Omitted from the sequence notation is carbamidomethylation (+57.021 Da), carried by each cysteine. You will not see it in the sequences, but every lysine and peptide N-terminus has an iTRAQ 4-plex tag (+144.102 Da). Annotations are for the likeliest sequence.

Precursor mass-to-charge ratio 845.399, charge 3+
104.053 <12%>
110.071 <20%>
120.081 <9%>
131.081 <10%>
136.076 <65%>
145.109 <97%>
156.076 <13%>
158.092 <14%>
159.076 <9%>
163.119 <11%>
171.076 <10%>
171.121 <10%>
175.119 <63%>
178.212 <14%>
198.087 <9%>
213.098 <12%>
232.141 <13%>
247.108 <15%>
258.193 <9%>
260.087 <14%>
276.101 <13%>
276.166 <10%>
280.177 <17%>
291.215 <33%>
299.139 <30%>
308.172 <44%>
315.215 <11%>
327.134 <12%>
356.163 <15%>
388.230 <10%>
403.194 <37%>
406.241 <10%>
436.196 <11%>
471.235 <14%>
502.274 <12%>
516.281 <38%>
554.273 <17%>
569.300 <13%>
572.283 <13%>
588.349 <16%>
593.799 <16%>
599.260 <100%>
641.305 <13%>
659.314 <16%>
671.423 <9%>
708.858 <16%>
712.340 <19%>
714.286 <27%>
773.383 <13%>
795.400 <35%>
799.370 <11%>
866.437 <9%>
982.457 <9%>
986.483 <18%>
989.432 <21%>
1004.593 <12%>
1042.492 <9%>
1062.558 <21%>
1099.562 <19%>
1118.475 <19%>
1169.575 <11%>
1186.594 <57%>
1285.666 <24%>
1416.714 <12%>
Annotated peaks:
104.05 imm(M)
131.08 internal SA-CO
136.08 imm(Y)
145.11 cleaved tag
158.09 y1-NH3
159.08 internal SA
175.12 y1
260.09 internal SGD
276.17 y2
280.18 a1
308.17 b1
388.23 internal KD
436.20 y3
471.24 b2
554.27 b3-H2O
572.28 b3
588.35 internal SLKD
593.80 y8++
599.26 y4
641.31 b4-H2O
659.31 b4
708.86 y10++
712.34 b5-H2O
714.29 y5
773.38 y11++
799.37 b6-H2O
986.48 y6
989.43 b8
1099.56 y7
1118.48 b9
1169.58 y8-NH3
1186.59 y8
1285.67 y9
1416.71 y10
Top hit: YYTSASGDEMVSLKDYCTR
Est. probability: 99%
Modifications: only the fixed ones; Share of listed intensity explained: 64%; Backbone bonds with an ion: 15 of 18; Protein match: Heat shock protein HSP 90-alpha (Hsp90aa1, P07901); Position in protein: 466-484; Residues the ladder does not order: A5-D8

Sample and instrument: Source species: Mus musculus. Recorded for this sample: material: sperm; itraq mix: Cmtm4 knockout and wild type. Enzymatic digestion was performed using trypsin. Analysis was carried out on Q Exactive.